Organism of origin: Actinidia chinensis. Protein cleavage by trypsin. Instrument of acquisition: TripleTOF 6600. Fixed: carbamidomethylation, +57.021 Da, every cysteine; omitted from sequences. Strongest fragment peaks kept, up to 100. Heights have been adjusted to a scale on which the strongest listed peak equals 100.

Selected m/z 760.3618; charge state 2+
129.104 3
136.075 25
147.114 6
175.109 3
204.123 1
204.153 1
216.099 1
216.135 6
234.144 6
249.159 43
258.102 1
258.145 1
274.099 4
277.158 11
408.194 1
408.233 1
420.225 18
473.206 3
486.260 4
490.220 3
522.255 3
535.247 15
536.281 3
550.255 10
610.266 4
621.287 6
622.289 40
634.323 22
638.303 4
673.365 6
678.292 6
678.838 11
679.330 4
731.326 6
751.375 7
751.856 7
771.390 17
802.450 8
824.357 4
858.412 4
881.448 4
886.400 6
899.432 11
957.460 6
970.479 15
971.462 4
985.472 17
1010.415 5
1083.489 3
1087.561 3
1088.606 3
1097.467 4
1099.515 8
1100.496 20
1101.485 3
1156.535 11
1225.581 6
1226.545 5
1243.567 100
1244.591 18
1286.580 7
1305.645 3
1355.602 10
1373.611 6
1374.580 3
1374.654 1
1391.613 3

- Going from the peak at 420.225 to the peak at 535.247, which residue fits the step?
  The gap comes to 115.022. The residue that fits is aspartate (D), residue mass 115.027.

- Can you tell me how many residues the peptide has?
  Residue count: 13.

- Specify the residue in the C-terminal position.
  K = lysine.

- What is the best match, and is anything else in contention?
  YLSGEAQHVDWSK
Confidence: confident
Close rivals: none found

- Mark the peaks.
  y(11) (1243.567); a(2) (249.159); y(11)++ (622.289); immonium Y (136.075); y(5) (634.323); b(10) (1100.496); y(3) (420.225); y(6) (771.390); b(9) (985.472); y(8) (970.479); y(4) (535.247); y(10) (1156.535); b(2) (277.158); y(12)++ (678.838); y(7) (899.432); b(5) (550.255); b(12)-H2O (1355.602); y(9) (1099.515); precursor-NH3++ (751.856); b(11) (1286.580); y(1) (147.114); y(2)-H2O (216.135); y(2) (234.144); b(6) (621.287); b(12)-H2O++ (678.292); b(7)-H2O (731.326); b(8) (886.400); y(11)-H2O (1225.581); b(12) (1373.611); y(11)-NH3 (1226.545); a(8) (858.412); a(5) (522.255); b(10)-NH3 (1083.489); LSG internal (258.145)